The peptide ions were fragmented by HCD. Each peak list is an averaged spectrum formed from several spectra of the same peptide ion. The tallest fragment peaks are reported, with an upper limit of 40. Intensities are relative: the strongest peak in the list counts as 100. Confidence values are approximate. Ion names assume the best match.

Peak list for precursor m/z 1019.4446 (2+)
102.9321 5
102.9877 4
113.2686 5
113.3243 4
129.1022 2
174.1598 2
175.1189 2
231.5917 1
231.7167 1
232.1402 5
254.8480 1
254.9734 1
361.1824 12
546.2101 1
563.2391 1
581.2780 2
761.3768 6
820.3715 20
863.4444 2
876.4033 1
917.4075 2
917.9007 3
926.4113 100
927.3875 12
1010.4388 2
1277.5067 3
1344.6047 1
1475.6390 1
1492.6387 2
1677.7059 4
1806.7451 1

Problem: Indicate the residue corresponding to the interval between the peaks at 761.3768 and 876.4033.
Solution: The difference is 115.0265, which corresponds to aspartate (D), residue mass 115.0269.

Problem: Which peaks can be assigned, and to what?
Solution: y1 (175.1189); y2 (232.1402); y3 (361.1824); y5 (563.2391); y7 (761.3768); y8 (876.4033); y10^2 (581.2780); y14^2 (820.3715); y16^2 (926.4113); b11 (1277.5067); b13 (1475.6390); b15 (1677.7059); b16 (1806.7451); y12-NH3 (1344.6047); y16-H2O^2 (917.4075); y16-NH3^2 (917.9007); precursor-H2O^2 (1010.4388)

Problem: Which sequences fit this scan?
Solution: ADPDFMAEREDVVSDEGR, 0.99

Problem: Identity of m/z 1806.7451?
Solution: The signal at m/z 1806.7451 corresponds to b16, namely the first 16 residues (ADPDFMAEREDVVSDE), charge 1+.

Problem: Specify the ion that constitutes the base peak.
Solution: The signal at m/z 926.4113 is annotated y16^2: the last 16 residues (PDFMAEREDVVSDEGR), charge 2+.